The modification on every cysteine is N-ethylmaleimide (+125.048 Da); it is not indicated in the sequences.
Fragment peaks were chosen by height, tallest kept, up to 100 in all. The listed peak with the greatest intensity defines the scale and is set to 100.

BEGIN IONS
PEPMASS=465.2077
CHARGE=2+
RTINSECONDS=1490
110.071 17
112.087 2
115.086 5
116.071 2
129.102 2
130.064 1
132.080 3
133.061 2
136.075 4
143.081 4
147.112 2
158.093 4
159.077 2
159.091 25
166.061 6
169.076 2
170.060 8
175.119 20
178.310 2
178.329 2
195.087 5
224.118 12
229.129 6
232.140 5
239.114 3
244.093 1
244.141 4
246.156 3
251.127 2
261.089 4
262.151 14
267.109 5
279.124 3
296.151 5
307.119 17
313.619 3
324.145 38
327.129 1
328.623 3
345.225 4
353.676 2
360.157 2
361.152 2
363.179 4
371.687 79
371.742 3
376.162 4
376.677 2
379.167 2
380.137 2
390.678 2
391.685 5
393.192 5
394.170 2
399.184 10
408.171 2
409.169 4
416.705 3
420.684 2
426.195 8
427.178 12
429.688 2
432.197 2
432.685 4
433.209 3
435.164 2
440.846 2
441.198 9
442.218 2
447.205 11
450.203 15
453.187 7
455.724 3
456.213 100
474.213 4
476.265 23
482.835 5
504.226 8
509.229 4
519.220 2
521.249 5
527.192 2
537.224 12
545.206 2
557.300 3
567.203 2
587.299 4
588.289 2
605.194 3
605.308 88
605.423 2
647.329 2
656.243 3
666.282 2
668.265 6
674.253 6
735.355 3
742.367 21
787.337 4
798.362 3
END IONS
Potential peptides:
1. AALEQMSR with an aluminium ion in place of three protons (+23.958 Da); the site is not settled 0.90
Precursor neutral mass: 928.401 Da
Explained peaks: {"175.119": "y1", "262.151": "y2", "393.192": "y3", "521.249": "y4", "674.253": "y5", "787.337": "y6", "394.170": "y6²⁺", "429.688": "y7²⁺", "143.081": "b2", "409.169": "b4", "537.224": "b5", "668.265": "b6", "158.093": "y1-NH3", "244.141": "y2-H2O", "376.162": "y3-NH3", "504.226": "y4-NH3", "656.243": "y5-H2O", "328.623": "y5-H2O²⁺", "420.684": "y7-H2O²⁺", "115.086": "a2", "509.229": "a5", "112.087": "immonium R-NH3"}

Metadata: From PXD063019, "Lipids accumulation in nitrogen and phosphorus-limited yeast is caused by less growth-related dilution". Species listed for the study: Yarrowia lipolytica and Rhodotorula toruloides. Sample details: strain: IFO0880; material: cells; method: label-free data-dependent acquisition, Orbitrap Fusion Lumos. Enzyme: trypsin. Tandem mass spectra were obtained by HCD.